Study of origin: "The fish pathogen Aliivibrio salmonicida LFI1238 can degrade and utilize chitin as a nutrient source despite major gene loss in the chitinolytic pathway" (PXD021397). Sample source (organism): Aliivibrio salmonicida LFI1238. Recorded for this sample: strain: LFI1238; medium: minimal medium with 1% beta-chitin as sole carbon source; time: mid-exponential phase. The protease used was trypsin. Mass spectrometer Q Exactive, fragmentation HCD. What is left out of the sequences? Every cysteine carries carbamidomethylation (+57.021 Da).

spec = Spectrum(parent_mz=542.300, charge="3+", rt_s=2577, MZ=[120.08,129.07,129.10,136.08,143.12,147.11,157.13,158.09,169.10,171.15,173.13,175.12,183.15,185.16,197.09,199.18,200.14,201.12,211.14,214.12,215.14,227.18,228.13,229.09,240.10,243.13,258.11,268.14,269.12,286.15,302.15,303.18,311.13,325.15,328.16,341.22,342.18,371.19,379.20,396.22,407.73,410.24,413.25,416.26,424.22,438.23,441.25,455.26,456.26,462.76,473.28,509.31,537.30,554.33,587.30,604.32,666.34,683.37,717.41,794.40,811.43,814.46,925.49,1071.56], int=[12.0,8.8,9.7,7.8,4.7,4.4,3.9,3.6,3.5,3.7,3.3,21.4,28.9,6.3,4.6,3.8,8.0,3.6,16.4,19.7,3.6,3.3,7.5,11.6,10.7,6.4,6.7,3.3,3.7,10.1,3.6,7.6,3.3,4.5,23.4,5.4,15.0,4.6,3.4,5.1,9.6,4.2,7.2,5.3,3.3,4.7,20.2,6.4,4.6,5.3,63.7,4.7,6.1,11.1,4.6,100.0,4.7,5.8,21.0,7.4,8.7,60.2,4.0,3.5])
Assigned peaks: 175.12 -> y1, 303.18 -> y2, 416.26 -> y3, 473.28 -> y4, 604.32 -> y5, 717.41 -> y6, 814.46 -> y7, 407.73 -> y7^2, 1071.56 -> y9, 214.12 -> b2, 328.16 -> b3, 441.25 -> b4, 554.33 -> b5, 683.37 -> b6, 811.43 -> b7, 158.09 -> y1-NH3, 286.15 -> y2-NH3, 456.26 -> y4-NH3, 587.30 -> y5-NH3, 925.49 -> y8-NH3, 197.09 -> b2-NH3, 311.13 -> b3-NH3, 424.22 -> b4-NH3, 537.30 -> b5-NH3, 666.34 -> b6-NH3, 794.40 -> b7-NH3, 413.25 -> a4, 183.15 -> internal PL-CO, 199.18 -> internal LL-CO, 200.14 -> internal NL-CO, 211.14 -> internal PL, 215.14 -> internal LE-CO, 227.18 -> internal LL, 228.13 -> internal NL, 229.09 -> internal NN, 240.10 -> internal EQ-H2O, 243.13 -> internal LE, 258.11 -> internal EQ, 302.15 -> internal LMG, 341.22 -> internal NLL, 342.18 -> internal NNL, 371.19 -> internal LEQ, 455.26 -> internal NNLL
Proposed sequence: VNNLLEQPLMGIQR
Confidence: very strong, 99%
PTMs: none
Molecular formula: C70H121N21O21S
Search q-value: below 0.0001
From protein: Plasmid stabilization system protein (VSAL_p840_53, B6ET24)
Species: Aliivibrio salmonicida
Measured neutral mass: 1623.878 Da